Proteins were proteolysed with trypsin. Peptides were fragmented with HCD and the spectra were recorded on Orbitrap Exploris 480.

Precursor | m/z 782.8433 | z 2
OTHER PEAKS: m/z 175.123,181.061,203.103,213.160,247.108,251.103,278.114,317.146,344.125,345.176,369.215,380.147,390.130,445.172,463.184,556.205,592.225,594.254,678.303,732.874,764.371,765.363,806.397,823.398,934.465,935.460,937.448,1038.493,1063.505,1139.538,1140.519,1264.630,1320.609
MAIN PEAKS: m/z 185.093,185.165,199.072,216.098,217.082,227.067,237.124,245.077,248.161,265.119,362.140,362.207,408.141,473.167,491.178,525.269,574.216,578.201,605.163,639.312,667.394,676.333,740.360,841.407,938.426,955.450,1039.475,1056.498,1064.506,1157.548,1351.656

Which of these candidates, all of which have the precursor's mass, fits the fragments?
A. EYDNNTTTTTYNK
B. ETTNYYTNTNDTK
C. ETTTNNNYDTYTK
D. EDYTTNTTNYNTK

D fits best.

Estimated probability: 99%
Peak annotations: y2 (248.161), y3 (362.207), y4 (525.269), y5 (639.312), y6 (740.360), y7 (841.407), y8 (955.450), y9 (1056.498), y10 (1157.548), y11 (1320.609), b2 (245.077), b3 (408.141), y3-NH3 (345.176), y7-H2O (823.398), y8-H2O (937.448), y8-NH3 (938.426), y9-H2O (1038.493), y9-NH3 (1039.475), y10-H2O (1139.538), y10-NH3 (1140.519), b2-H2O (227.067), b3-H2O (390.130), b4-H2O (491.178), b5-H2O (592.225), a2 (217.082), a3 (380.147), internal TT-H2O (185.093), internal TT (203.103), internal TN (216.098), internal YT-CO (237.124), internal YT-H2O (247.108), internal YT (265.119), internal NY (278.114), internal TTN (317.146)